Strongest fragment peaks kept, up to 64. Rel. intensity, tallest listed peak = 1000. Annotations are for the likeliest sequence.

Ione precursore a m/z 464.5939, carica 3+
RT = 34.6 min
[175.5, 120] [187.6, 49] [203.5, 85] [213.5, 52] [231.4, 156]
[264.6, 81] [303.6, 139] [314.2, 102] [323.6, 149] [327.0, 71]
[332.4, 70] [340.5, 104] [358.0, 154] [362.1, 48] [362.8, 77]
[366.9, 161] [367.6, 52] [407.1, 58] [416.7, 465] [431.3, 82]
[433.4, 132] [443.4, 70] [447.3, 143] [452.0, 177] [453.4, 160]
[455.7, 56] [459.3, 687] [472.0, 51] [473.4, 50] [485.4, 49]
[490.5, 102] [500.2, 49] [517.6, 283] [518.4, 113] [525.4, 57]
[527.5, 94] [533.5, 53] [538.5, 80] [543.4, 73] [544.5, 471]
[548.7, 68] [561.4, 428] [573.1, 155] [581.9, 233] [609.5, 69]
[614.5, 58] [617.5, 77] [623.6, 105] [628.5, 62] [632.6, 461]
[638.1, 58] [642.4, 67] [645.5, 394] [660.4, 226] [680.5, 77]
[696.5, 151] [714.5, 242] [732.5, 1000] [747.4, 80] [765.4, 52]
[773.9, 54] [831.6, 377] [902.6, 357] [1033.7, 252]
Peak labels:
ion	m/z
y(4)	544.5
y(5)	645.5
y(5)(2+)	323.6
y(6)	732.5
y(6)(2+)	366.9
y(7)	831.6
y(7)(2+)	416.7
y(8)	902.6
y(8)(2+)	452.0
y(9)	1033.7
y(9)(2+)	517.6
y(10)(2+)	581.9
y(11)(2+)	632.6
b(5)	561.4
b(6)	660.4
b(7)	747.4
b(11)(2+)	609.5
y(4)-NH3	527.5
y(5)-NH3	628.5
y(6)-H2O	714.5
y(6)-H2O(2+)	358.0
y(10)-H2O(2+)	573.1
y(11)-H2O(2+)	623.6
b(5)-H2O	543.4
b(6)-H2O	642.4
Candidate sequences:
  KTEMAVSTQIKR (0.99)
Chemical formula: C58H106N18O19S
Explained intensity: 63%
Organism: Pogona vitticeps
Observed mass: 1390.760 Da

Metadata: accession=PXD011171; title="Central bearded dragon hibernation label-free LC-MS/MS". Source organism: Pogona vitticeps. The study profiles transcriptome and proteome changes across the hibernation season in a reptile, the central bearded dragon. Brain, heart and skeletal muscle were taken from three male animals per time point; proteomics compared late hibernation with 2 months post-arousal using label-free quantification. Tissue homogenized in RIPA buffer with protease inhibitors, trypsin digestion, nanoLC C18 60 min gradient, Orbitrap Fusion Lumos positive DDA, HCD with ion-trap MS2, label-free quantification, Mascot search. Protease for the digest: trypsin. Instrument = Orbitrap Fusion Lumos. Low-resolution MS/MS; allow 0.5 m/z on fragment masses.